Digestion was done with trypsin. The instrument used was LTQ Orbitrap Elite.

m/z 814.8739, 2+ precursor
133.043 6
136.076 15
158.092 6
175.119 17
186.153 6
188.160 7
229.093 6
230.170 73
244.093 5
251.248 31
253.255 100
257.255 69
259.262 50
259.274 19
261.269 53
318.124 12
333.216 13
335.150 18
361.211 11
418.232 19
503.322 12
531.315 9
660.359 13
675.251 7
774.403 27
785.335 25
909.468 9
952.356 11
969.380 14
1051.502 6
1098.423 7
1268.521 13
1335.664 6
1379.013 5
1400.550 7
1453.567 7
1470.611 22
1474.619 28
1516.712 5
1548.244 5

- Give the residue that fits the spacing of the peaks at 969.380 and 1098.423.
  The two peaks differ by 129.043; this matches glutamate (E), residue mass 129.043.

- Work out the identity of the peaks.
  175.119 y1 +R | 335.150 y2 +C[Carbamidomethyl] | 969.380 y7 | 1098.423 y8 +E | 1268.521 y10 +GI | 361.211 b1 +[TMT6plex]-M | 418.232 b2 +G | 531.315 b3 +I | 660.359 b4 +E | 774.403 b5 +N | 1051.502 b7 +YN | 158.092 y1-NH3 | 318.124 y2-NH3 | 675.251 y5-NH3 | 952.356 y7-NH3 | 333.216 a1 | 503.322 a3 | 133.043 immonium C(cam) | 136.076 immonium Y | 230.170 cleaved tag

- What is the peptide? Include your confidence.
    [TMT6plex]-MGIENYNNEC[Carbamidomethyl]R | 99%

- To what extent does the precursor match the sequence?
  Expected m/z 814.8716; deviation +2.9 ppm.

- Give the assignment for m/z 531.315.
  m/z 531.315, ion b3, the first 3 residues (MGI), charge 1+.